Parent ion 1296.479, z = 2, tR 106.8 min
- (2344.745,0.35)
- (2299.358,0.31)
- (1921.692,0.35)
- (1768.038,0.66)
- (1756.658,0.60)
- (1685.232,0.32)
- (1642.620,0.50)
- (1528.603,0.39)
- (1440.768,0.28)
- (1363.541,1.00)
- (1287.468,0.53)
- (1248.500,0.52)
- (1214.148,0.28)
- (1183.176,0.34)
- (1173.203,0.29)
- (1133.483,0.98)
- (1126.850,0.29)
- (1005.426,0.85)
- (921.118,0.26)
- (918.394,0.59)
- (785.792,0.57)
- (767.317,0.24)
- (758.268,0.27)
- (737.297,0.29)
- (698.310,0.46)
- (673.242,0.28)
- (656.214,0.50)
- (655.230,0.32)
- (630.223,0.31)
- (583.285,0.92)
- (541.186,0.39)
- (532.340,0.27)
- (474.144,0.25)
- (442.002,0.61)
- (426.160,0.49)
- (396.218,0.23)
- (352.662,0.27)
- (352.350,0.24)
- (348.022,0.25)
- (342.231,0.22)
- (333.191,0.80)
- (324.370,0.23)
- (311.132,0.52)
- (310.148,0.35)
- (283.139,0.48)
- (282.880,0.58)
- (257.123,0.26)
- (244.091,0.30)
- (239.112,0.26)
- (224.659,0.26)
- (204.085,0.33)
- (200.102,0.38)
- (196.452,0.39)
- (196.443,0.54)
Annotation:
333.191  y2
583.285  y4
698.310  y5
918.394  y7
1005.426  y8
1133.483  y10
1248.500  y11
1363.541  y12
1756.658  y15
200.102  b2
257.123  b3
673.242  b7
239.112  b3-18
310.148  b4-18
311.132  b4-17
426.160  b5-17
541.186  b6-17
655.230  b7-18
656.214  b7-17
1287.468  precursor-18^2
244.091  internal-GAD
First choice: QAGADDDYDDYDDGASGYDSYWK (confidence 0.99)
Modified residues: none | Elemental formula: C111H142N26O47 | Monoisotopic mass: 2590.9521 Da | Share of listed intensity explained: 50% | Backbone bonds with an ion: 12 of 22 | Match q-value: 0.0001 | Residues the ladder does not order: Q1-A2, A4-D7, D9-Y11, G14-A15, G17-Y18, S20-Y21, W22-K23

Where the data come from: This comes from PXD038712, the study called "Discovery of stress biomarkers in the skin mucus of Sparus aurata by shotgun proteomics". Taxonomy: Sparus aurata. Experimental condition: material: skin mucus; treatment: repeated net-handling. The enzyme used for digestion was trypsin. Source instrument: Q Exactive.